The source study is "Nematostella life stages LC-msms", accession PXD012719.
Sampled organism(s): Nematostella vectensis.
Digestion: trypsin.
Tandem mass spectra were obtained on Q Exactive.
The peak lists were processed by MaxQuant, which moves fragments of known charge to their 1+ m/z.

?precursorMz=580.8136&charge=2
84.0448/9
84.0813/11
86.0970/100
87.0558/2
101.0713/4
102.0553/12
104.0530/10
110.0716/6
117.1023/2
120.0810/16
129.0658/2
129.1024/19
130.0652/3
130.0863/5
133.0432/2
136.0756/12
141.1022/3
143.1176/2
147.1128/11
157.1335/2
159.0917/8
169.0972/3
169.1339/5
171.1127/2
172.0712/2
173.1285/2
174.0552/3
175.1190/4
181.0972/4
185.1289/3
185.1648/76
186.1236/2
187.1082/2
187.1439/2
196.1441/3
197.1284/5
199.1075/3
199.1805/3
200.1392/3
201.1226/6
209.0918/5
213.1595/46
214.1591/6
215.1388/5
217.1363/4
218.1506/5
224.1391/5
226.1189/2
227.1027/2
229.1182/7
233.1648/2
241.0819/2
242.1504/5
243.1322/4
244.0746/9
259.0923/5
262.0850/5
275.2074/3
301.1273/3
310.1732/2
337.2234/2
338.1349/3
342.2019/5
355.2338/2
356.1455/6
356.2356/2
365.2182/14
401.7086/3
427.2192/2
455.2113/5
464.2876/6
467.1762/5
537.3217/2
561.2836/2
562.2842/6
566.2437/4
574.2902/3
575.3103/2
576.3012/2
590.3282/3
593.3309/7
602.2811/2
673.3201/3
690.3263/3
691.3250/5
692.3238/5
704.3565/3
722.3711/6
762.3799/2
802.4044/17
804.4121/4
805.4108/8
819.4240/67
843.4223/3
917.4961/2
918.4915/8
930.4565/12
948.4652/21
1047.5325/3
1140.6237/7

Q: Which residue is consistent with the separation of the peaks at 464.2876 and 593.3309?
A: The gap comes to 129.0433. The residue that fits is glutamate (E), residue mass 129.0426.

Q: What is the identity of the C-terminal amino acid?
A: K, that is, lysine.

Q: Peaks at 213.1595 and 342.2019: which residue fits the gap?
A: Delta = 129.0424; match: glutamate (E) (residue mass 129.0426).

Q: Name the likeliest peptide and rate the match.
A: IVEPEEVFAK
ID confidence: 99%

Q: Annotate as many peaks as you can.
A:
immonium E-H2O 84.0448
immonium K-NH3 84.0813
immonium L/I 86.0970
immonium E 102.0553
immonium F 120.0810
y1-H2O 129.1024
y1-NH3 130.0863
y1 147.1128
a2 185.1648
internal EP-CO 199.1075
y2-H2O 200.1392
y2-NH3 201.1226
internal EP-H2O 209.0918
b2 213.1595
y2 218.1506
internal EP 227.1027
internal VE 229.1182
internal EE-H2O 241.0819
internal EE 259.0923
internal EPE-H2O 338.1349
b3 342.2019
internal EPE 356.1455
y3 365.2182
internal VEPE 455.2113
y4 464.2876
y5-NH3 576.3012
y5 593.3309
internal PEEVF 602.2811
internal PEEVFA 673.3201
y6-H2O 704.3565
y6 722.3711
y7-NH3 802.4044
y7 819.4240
y8-H2O 930.4565
y8 948.4652
y9 1047.5325